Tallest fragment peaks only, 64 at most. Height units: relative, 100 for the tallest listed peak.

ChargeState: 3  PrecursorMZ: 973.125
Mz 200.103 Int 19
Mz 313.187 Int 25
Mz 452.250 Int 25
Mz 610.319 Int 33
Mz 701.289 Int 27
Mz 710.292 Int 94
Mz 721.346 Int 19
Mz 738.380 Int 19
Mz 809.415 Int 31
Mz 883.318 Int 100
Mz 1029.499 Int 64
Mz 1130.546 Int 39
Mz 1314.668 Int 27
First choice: QAIDSDNNQTGQM[+15.9949]LAALTGYAQGTFASK
Est. probability: 90%
Modified residues: oxidation on M13
Chemical formula: C122H193N35O46S
Theoretical neutral mass: 2916.3560 Da
Explained intensity: 58%
Neutral mass: 2916.353 Da
Order taken from the database: Q1-A2, D4-A15, A16-L17, G19-Y20, G23-T24, F25-K28
Annotation:
452.25 y4
610.32 y6
738.38 y7
809.42 y8
1029.50 y10
1130.55 y11
1314.67 y13
200.10 b2
313.19 b3
721.35 y7-NH3

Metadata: Metaproteomic analysis of biological traces recovered from historical garments to identify proteins from humans, microbes and other organisms. Thirteen textile samples were analysed. Recorded for this sample: material: biological traces on historical clothing; extract: SDS-PAGE single band, trypsin digest. The protein sample was treated with trypsin for digestion. The instrument in this experiment was Orbitrap Astral.